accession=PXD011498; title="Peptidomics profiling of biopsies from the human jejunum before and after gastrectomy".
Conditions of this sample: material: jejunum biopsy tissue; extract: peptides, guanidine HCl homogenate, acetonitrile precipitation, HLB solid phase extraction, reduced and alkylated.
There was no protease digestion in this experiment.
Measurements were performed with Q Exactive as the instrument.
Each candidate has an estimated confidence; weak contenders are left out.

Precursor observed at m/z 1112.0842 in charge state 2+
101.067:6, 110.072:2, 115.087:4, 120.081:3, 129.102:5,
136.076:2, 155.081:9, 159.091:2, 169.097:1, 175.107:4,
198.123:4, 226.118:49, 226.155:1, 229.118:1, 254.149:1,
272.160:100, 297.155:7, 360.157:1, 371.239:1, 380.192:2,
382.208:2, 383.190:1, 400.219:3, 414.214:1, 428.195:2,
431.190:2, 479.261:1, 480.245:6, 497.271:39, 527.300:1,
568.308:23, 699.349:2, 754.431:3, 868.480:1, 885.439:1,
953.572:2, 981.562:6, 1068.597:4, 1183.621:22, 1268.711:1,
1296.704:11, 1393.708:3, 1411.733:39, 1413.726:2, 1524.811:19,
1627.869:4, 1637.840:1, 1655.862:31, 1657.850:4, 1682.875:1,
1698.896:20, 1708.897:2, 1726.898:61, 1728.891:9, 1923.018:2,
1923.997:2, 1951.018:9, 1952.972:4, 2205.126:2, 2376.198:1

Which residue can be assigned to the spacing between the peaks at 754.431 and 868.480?
Observed 114.049, residue mass 114.043, matched to asparagine (N).

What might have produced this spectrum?
AGVWLARNLSDIDLMAPQPGV
Confidence in the match: firm

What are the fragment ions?
155.081 int. PG | 159.091 immonium W | 169.097 int. AP | 175.107 y2 | 198.123 int. PQ-CO | 226.118 int. PQ | 229.118 int. DI | 254.149 y3-H2O | 272.160 y3 | 297.155 int. APQ | 360.157 int. DLM | 380.192 int. PQPG | 382.208 y4-H2O | 383.190 y4-NH3 | 400.219 y4 | 414.214 b4 | 428.195 int. MAPQ | 480.245 y5-NH3 | 497.271 y5 | 527.300 b5 | 568.308 y6 | 699.349 y7 | 754.431 b7 | 868.480 b8 | 953.572 a9 | 981.562 b9 | 1068.597 b10 | 1183.621 b11 | 1268.711 a12 | 1296.704 b12 | 1393.708 b13-H2O | 1411.733 b13 | 1524.811 b14 | 1627.869 a15 | 1637.840 b15-H2O | 1655.862 b15 | 1698.896 a16 | 1708.897 b16-H2O | 1726.898 b16

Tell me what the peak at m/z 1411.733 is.
m/z 1411.733 is identified as b13, representing the first 13 residues (AGVWLARNLSDID), charge 1+.

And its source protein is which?
Mitochondrial import receptor subunit TOM6 homolog (TOMM6, Q96B49), residues 54 to 74.

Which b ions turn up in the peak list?
b4, b5, b7, b8, b9, b10, b11, b12, b13, b14, b15 and b16.

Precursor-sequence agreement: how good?
Error in ppm: +0.9 (calculated m/z 1112.0832).